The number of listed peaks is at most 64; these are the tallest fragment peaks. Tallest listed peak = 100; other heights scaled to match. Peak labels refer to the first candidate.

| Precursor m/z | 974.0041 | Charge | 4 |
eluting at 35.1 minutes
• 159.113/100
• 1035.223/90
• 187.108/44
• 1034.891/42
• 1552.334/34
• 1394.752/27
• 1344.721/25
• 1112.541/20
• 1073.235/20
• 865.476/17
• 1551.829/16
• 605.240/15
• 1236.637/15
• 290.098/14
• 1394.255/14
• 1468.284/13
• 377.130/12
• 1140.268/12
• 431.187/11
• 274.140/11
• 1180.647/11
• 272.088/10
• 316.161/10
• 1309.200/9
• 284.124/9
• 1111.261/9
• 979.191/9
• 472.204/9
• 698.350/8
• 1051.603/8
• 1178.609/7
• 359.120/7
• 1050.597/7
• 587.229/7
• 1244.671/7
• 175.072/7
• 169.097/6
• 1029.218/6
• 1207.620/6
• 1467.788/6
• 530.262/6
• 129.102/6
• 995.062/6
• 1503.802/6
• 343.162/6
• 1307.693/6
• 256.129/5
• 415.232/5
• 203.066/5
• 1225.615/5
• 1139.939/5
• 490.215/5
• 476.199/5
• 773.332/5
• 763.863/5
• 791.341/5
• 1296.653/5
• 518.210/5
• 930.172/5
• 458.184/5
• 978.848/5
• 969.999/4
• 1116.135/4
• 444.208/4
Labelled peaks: y7 865.476, y9 +GK 1050.597, y11 +QE 1307.693, y17^2 995.062, y18^2 +I 1051.603, y19^2 +E 1116.135, y21^2 +EQ 1244.671, y22^2 +E 1309.200, y23^2 +A 1344.721, y24^2 +V 1394.255, y25^2 +F 1467.788, y25^3 978.848, y27^2 +PA 1551.829, y27^3 1034.891, y28^3 +D 1073.235, y30^3 +SL 1139.939, b2 +SV 187.108, b3 +S 274.140, b5 +SD 476.199, b8 +SLD 791.341, y1-H2O 129.102, b2-H2O 169.097, b3-H2O 256.129, b4-H2O 343.162, b5-H2O 458.184, b8-H2O 773.332, a2 159.113, SS internal 175.072, SD internal 203.066, SSD-H2O internal 272.088, DPA internal 284.124, SSD internal 290.098, SSDS internal 377.130, PAFV internal 415.232, y27^3+i 1035.223, y30^3+i 1140.268, y24^2+i 1394.752, y25^2+i 1468.284, y27^2+i 1552.334
Putative peptide: SVSSDSLDPAFVAEEQEIAKQQLIQEGKPEHLLEK
Match confidence: fairly confident
Elemental formula: C170H274N44O60; Error: +3.4 ppm; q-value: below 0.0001; Protein match: Elongation factor Ts (tsf, B2UPX5); Observed mass: 3891.987 Da; Residues whose order the peaks leave open: S1-V2, S4-D5, S6-L7, P9-A10, E15-Q16, A19-I24, Q25-E26, G27-K28, P29-K35

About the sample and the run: In terms of species, the sample is from Akkermansia muciniphila ATCC BAA-835. Sample conditions: strain: MucT (ATCC BAA-835); material: cells; medium: basal medium; treatment: vehicle control; time: 12 h. Peptides were generated by digestion with trypsin. MS2 spectra: HCD, acquired on Orbitrap Exploris 480.